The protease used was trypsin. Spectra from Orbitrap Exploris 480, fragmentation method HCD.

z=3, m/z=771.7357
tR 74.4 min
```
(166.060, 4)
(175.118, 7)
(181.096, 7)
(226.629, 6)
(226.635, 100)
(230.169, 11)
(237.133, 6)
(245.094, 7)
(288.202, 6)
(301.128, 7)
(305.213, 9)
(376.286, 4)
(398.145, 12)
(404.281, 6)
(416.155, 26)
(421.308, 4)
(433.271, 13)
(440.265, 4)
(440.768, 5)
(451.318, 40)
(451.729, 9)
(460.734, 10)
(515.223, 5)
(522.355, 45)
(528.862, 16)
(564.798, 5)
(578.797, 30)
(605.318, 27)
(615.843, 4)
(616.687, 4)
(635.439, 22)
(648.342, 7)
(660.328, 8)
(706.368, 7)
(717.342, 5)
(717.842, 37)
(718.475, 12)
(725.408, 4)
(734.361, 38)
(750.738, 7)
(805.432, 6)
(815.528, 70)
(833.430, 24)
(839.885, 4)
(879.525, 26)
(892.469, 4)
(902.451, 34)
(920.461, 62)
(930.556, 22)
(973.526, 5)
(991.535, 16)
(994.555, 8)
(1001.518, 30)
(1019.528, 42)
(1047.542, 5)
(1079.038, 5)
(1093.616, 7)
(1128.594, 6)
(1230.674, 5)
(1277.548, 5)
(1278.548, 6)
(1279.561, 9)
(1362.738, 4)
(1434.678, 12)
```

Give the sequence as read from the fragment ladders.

Neutral mass 2312.185 Da (precursor m/z 771.7357, 3+).

From the C-terminus, the y series, with water plus one proton (19.018) as its origin:
y1 451.318: +432.300 = K(+304.21)
y2 522.355: +71.037 = A
y3 635.439: +113.084 = L/I
y5 879.525: +244.086 = a gap consistent with D + E, or M(+15.99) + P
y6 994.555: +115.030 = D
Step from the final y ion to the whole peptide (MH+): 1318.64 = an unread stretch

For the b series, read from the N-terminus and start from a proton (1.007):
b1 433.271: +432.264 = Q with the terminal +304.21
b3 605.318: +172.047 = a gap consistent with D + G
b4 734.361: +129.043 = E
b5 833.430: +99.069 = V
b6 920.461: +87.031 = S
b7 1019.528: +99.067 = V
b(n) 1434.678: +415.150 = an unread stretch

b 1019.528 plus y 994.555 differs from the neutral mass plus two protons by 300.12 = a gap consistent with H + Y, or N + W

What the steps support is [TMTpro]-Q<172.047>EVSV<300.12>D<244.086>LAK[TMTpro]; they leave the rest open. L = Leu or Ile.

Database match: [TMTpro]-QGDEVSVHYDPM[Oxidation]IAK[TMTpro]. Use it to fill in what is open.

- GD: calculated 172.048, observed 172.047
- HY: calculated 300.122, observed 300.12
- PM[Oxidation]: calculated 244.088, observed 244.086
Calculated mass 2312.197 Da; observed 2312.185 Da.

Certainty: 99%
Ion assignments:
- 237.133: VH internal
- 245.094: PM[Oxidation] internal
- 301.128: HY internal
- 305.213: tag ion
- 416.155: HYD internal
- 433.271: b1
- 440.265: y5^2+
- 451.318: y1
- 515.223: VHYD internal
- 522.355: y2
- 578.797: b8^2+
- 605.318: b3
- 635.439: y3
- 660.328: b9^2+
- 706.368: a4
- 717.342: b4-NH3
- 717.842: b10^2+
- 718.475: y4-CH4SO
- 734.361: b4
- 805.432: a5
- 815.528: y5-CH4SO
- 833.430: b5
- 839.885: b12^2+
- 879.525: y5
- 892.469: a6
- 902.451: b6-H2O
- 920.461: b6
- 930.556: y6-CH4SO
- 991.535: a7
- 994.555: y6
- 1001.518: b7-H2O
- 1019.528: b7
- 1093.616: y7-CH4SO
- 1230.674: y8-CH4SO
- 1434.678: b10